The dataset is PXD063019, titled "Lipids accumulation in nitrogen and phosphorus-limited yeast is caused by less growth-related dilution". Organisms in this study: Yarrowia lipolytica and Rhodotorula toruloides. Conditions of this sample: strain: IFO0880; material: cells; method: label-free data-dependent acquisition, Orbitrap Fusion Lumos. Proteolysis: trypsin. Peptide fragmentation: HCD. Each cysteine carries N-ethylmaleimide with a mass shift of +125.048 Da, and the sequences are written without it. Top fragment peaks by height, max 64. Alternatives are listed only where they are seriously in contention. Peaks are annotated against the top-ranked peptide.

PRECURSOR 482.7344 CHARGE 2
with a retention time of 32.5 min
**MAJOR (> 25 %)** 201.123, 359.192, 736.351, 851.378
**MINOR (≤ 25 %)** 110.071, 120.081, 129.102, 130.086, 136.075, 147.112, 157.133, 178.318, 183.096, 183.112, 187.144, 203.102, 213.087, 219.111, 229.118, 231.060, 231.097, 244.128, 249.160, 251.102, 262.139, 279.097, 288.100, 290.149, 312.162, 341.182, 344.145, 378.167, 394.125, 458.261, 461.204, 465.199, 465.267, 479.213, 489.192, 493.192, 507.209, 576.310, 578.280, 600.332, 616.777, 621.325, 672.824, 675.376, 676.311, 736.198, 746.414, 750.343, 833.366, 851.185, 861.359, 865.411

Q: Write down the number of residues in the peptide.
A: Length: 8 residues.

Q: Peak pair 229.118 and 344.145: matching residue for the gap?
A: A difference of 115.027 is observed; it matches aspartate (D), residue mass 115.027.

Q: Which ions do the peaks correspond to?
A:
- y1, 147.112
- y2, 262.139
- y3, 359.192
- y4, 458.261
- y5, 621.325
- y6, 736.351
- y7, 851.378
- b2, 229.118
- b3, 344.145
- b4, 507.209
- y1-H2O, 129.102
- y1-NH3, 130.086
- y2-H2O, 244.128
- y3-H2O, 341.182
- y7-H2O, 833.366
- a2, 201.123
- a4, 479.213
- int PD, 213.087
- int DD, 231.060
- int DY-CO, 251.102
- int DY, 279.097
- int DYV, 378.167
- int DDY, 394.125
- int DDYV, 493.192
- imm(Y), 136.075

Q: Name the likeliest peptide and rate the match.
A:
1. LDDYVPDK | 0.99